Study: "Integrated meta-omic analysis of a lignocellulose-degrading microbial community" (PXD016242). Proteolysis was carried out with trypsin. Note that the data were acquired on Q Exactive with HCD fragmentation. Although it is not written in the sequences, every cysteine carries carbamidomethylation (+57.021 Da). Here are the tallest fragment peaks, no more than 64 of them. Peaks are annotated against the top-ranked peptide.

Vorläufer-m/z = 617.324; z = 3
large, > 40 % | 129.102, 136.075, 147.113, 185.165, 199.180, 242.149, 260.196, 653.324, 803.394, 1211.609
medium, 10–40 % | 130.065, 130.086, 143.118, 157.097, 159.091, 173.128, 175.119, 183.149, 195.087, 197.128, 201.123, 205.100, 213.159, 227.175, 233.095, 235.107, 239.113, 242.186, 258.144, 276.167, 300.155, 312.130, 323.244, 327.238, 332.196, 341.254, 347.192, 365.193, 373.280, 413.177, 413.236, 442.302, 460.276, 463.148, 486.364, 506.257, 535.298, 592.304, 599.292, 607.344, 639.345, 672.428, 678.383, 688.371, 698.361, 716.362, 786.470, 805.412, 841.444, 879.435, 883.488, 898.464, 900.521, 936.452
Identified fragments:
| m/z | ion |
|---|---|
| 147.11 | y1 +K |
| 347.19 | y3 +AE |
| 460.28 | y4 +I |
| 607.34 | y5 +F |
| 678.38 | y6 +A |
| 841.44 | y7 +Y |
| 1211.61 | y10 +PSW |
| 227.18 | b2 +II |
| 639.35 | b6 |
| 129.10 | y1-H2O |
| 130.09 | y1-NH3 |
| 258.14 | y2-H2O |
| 716.36 | y12-H2O^2+ |
| 803.39 | y14-H2O^2+ |
| 805.41 | b8-H2O |
| 199.18 | a2 |
| 312.13 | int. SSH |
| 332.20 | int. AFI |
| 413.18 | int. SSHT |
| 136.08 | immonium Y |
| 159.09 | immonium W |
Candidate: IISSHTPSWYAFIAEK
Chance of being right: 90%
Molecular formula: C88H128N20O24 | Calculated monoisotopic mass: 1848.9410 Da | Explained intensity: 45% | Backbone bonds with an ion: 8 of 15 | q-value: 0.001 | Species: Acetivibrio thermocellus | Neutral mass: 1848.950 Da